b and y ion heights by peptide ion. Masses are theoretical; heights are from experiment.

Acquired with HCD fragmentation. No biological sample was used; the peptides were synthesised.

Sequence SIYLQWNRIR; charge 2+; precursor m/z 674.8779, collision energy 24
175.119(1.00) <y1+>,201.123(0.39) <b2+>,288.203(0.17) <y2+>,364.187(0.68) <b3+>,477.271(0.29) <b4+>,
493.288(0.10) <y7++>,574.820(0.24) <y8++>,605.329(0.10) <b5+>,744.426(0.20) <y5+>,791.409(0.15) <b6+>,
872.485(0.10) <y6+>,1061.553(0.29) <b8+>,1148.632(0.10) <y8+>,1174.637(0.68) <b9+>

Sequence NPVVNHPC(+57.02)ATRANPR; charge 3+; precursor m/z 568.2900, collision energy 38
175.119(0.08) <y1+>,212.103(0.11) <b2+>,272.172(0.06) <y2+>,311.171(0.16) <b3+>,393.222(0.02) <y7++>,
410.240(0.02) <b4+>,457.252(0.04) <y4+>,521.764(0.64) <y9++>,590.294(0.28) <y10++>,647.315(0.55) <y11++>,
696.849(1.00) <y12++>,716.349(0.01) <b13++>,746.383(0.24) <y13++>,785.438(0.01) <y7+>,794.910(0.02) <y14++>,
1042.521(0.07) <y9+>

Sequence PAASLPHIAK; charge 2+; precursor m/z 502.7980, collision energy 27
147.113(0.16) <y1+>,169.097(0.60) <b2+>,218.150(0.16) <y2+>,240.134(0.30) <b3+>,327.166(0.10) <b4+>,
331.234(0.09) <y3+>,337.685(0.19) <b7++>,394.227(0.10) <b8++>,418.753(0.04) <y8++>,429.745(0.15) <b9++>,
440.250(0.12) <b5+>,454.272(0.03) <y9++>,565.346(0.59) <y5+>,674.362(0.08) <b7+>,678.430(0.14) <y6+>,
765.462(0.34) <y7+>,787.446(0.08) <b8+>,836.499(1.00) <y8+>,858.483(0.04) <b9+>,907.536(0.57) <y9+>

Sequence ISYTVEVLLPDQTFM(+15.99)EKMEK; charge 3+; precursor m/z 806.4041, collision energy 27
147.113(0.06) <y1+>,201.123(0.30) <b2+>,364.187(0.05) <b3+>,407.196(0.03) <y3+>,465.234(0.17) <b4+>,
564.303(0.08) <b5+>,594.275(0.07) <y9++>,651.789(0.04) <y10++>,693.345(0.05) <b6+>,700.315(1.00) <y11++>,
756.857(0.63) <y12++>,792.414(0.08) <b7+>,811.369(0.07) <y6+>,813.399(0.62) <y13++>,862.934(0.33) <y14++>,
905.498(0.07) <b8+>,927.455(0.80) <y15++>,958.437(0.06) <y7+>,976.989(0.37) <y16++>,1027.513(0.31) <y17++>,
1059.485(0.09) <y8+>,1109.045(0.13) <y18++>,1152.561(0.16) <y19++>,1187.543(0.07) <y9+>,1302.570(0.04) <y10+>,
1399.623(0.69) <y11+>,1512.707(0.07) <y12+>,1625.791(0.06) <y13+>

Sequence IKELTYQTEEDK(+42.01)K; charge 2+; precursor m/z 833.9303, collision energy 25
147.113(0.19) <y1+>,242.186(0.45) <b2+>,317.218(0.80) <y2+>,371.229(0.44) <b3+>,432.245(0.17) <y3+>,
484.313(0.17) <b4+>,561.288(0.22) <y4+>,585.361(0.24) <b5+>,690.330(0.17) <y5+>,748.424(0.23) <b6+>,
760.878(0.04) <b12++>,777.388(0.61) <y12++>,791.378(0.37) <y6+>,876.483(0.23) <b7+>,919.437(0.37) <y7+>,
977.530(0.11) <b8+>,1082.500(0.75) <y8+>,1106.573(0.05) <b9+>,1183.548(0.83) <y9+>,1235.615(0.14) <b10+>,
1296.632(0.51) <y10+>,1350.642(0.52) <b11+>,1425.674(1.00) <y11+>,1520.748(0.12) <b12+>

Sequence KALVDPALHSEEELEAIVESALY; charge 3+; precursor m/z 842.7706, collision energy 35
182.081(0.09) <y1+>,200.139(0.01) <b2+>,295.165(0.15) <y2+>,313.223(0.01) <b3+>,412.292(0.03) <b4+>,
527.319(0.09) <b5+>,645.838(0.02) <b12++>,710.359(0.16) <b13++>,766.901(0.17) <b14++>,808.493(0.02) <b8+>,
831.423(0.42) <b15++>,866.941(1.00) <b16++>,923.483(0.36) <b17++>,945.552(0.01) <b9+>,973.017(0.07) <b18++>,
1037.539(0.01) <b19++>,1116.573(0.01) <b21++>

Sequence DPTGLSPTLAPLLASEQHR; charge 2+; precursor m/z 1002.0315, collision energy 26
175.119(0.03) <y1+>,371.156(0.15) <b4+>,484.240(0.28) <b5+>,571.272(0.51) <b6+>,656.311(0.08) <y5+>,
716.899(0.13) <y13++>,727.348(0.15) <y6+>,760.415(0.19) <y14++>,840.432(0.09) <y7+>,845.468(0.11) <y16++>,
882.457(0.12) <b9+>,895.992(0.18) <y17++>,944.518(0.72) <y18++>,953.516(0.21) <y8+>,1050.569(0.95) <y9+>,
1121.606(0.39) <y10+>,1234.690(0.13) <y11+>,1276.715(0.10) <b13+>,1335.738(0.10) <y12+>,1432.791(1.00) <y13+>,
1519.823(0.55) <y14+>

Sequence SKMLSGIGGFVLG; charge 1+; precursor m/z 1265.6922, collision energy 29
347.175(0.09) <b3+>,460.259(0.15) <b4+>,547.291(0.24) <b5+>,604.312(0.27) <b6+>,717.396(0.82) <b7+>,
719.409(0.14) <y8+>,774.418(0.16) <b8+>,806.441(0.10) <y9+>,831.439(0.23) <b9+>,919.525(0.09) <y10+>,
978.508(0.55) <b10+>,1077.576(1.00) <b11+>,1190.660(0.70) <b12+>

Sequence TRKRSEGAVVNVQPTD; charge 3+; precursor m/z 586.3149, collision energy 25
235.092(0.02) <y2+>,332.145(0.37) <y3+>,542.815(0.02) <b10++>,599.836(0.09) <b11++>,649.370(0.09) <b12++>,
713.400(1.00) <b13++>

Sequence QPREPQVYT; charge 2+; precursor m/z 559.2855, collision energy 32
120.066(0.28) <y1+>,226.119(0.10) <b2+>,283.129(0.69) <y2+>,304.661(0.26) <b5++>,368.690(0.21) <b6++>,
418.225(0.12) <b7++>,499.756(0.09) <b8++>,511.262(0.08) <b4+>,607.309(0.02) <y5+>,608.315(0.24) <b5+>,
736.374(0.74) <b6+>,835.442(1.00) <b7+>,892.452(0.03) <y7+>,989.505(0.02) <y8+>,998.505(0.10) <b8+>

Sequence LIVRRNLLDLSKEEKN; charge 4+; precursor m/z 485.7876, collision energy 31
131.081(0.01) <y2++>,133.061(0.28) <y1+>,227.175(0.02) <b2+>,261.156(0.04) <y2+>,319.727(0.01) <b5++>,
324.172(0.05) <y5++>,365.233(0.02) <b9+++>,367.688(0.04) <y6++>,376.748(0.02) <b6++>,390.198(0.05) <y3+>,
424.230(0.16) <y7++>,433.290(0.01) <b7++>,489.832(0.02) <b8++>,517.651(0.05) <b13+++>,519.241(0.10) <y4+>,
547.346(1.00) <b9++>,560.665(0.07) <b14+++>,603.363(0.33) <b15+++>,603.888(0.17) <b10++>,647.404(0.22) <b11++>,
711.451(0.07) <b12++>,734.368(0.03) <y6+>,775.972(0.03) <b13++>,840.494(0.07) <b14++>

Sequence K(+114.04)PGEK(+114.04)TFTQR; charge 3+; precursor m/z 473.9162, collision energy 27
175.119(0.17) <y1+>,276.150(0.05) <y4++>,303.178(0.11) <y2+>,326.674(0.04) <y5++>,340.198(0.10) <b2+>,
384.704(0.20) <b5++>,404.225(0.86) <y3+>,435.227(0.21) <b6++>,447.743(0.14) <y6++>,508.762(0.09) <b7++>,
526.262(0.20) <b4+>,551.294(1.00) <y4+>,589.302(0.51) <y9++>,652.341(0.64) <y5+>,768.400(0.05) <b5+>

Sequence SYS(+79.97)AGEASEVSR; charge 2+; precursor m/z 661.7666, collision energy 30
175.119(0.08) <y1+>,251.103(0.26) <b2+>,262.151(0.16) <y2+>,361.219(0.10) <y3+>,418.101(0.06) <b3+>,
490.262(0.12) <y4+>,577.294(0.36) <y5+>,648.331(0.68) <y6+>,777.374(0.42) <y7+>,834.395(1.00) <y8+>,
905.432(0.36) <y9+>,1072.431(0.29) <y10+>

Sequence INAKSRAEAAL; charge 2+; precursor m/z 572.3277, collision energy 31
132.102(0.29) <y1+>,203.139(0.21) <y2+>,228.134(0.57) <b2+>,299.171(0.15) <b3+>,423.246(0.14) <y8++>,
435.743(0.21) <b8++>,458.764(0.31) <y9++>,471.262(0.28) <b9++>,506.780(0.51) <b10++>,515.786(0.98) <y10++>,
630.357(0.06) <y6+>,717.389(0.59) <y7+>,845.484(0.59) <y8+>,870.479(0.14) <b8+>,916.521(1.00) <y9+>,
941.516(0.13) <b9+>,1012.553(0.17) <b10+>,1030.564(0.34) <y10+>